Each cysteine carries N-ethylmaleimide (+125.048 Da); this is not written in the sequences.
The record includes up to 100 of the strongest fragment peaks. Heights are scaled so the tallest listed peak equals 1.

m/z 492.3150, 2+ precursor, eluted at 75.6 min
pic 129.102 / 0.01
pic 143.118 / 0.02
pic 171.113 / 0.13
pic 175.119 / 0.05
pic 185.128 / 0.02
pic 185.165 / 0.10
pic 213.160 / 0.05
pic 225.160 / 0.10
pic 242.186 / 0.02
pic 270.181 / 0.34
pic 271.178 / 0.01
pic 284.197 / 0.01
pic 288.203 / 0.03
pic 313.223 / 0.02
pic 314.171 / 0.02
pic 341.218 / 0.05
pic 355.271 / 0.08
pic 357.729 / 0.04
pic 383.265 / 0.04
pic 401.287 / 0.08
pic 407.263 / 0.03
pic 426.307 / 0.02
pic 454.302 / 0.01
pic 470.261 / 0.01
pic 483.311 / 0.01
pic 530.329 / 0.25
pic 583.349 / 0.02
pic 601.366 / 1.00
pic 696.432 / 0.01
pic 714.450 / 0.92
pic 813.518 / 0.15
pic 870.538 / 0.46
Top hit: LGVIAEILR, probability 99%
Molecular formula: C45H82N12O12; Precursor error: -2.1 ppm; Explained intensity: 97%; Cleavages seen: 8 of 8; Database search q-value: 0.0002
Fragment annotation: 143.118 [a2], 171.113 [b2], 175.119 [y1], 185.128 [internal IA], 185.165 [internal VI-CO], 213.160 [internal VI], 242.186 [a3], 270.181 [b3], 271.178 [y2-NH3], 284.197 [internal VIA], 288.203 [y2], 314.171 [internal IAE], 341.218 [internal GVIA], 355.271 [a4], 357.729 [y6++], 383.265 [b4], 401.287 [y3], 407.263 [y7++], 426.307 [a5], 454.302 [b5], 483.311 [prec-H2O++], 530.329 [y4], 583.349 [b6], 601.366 [y5], 696.432 [b7], 714.450 [y6], 813.518 [y7], 870.538 [y8]

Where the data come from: The study's record names Yarrowia lipolytica and Rhodotorula toruloides. Experimental condition: strain: IFO0880; material: cells; method: label-free data-dependent acquisition, Orbitrap Fusion Lumos. The proteins were cleaved with trypsin. Precursors were fragmented using HCD.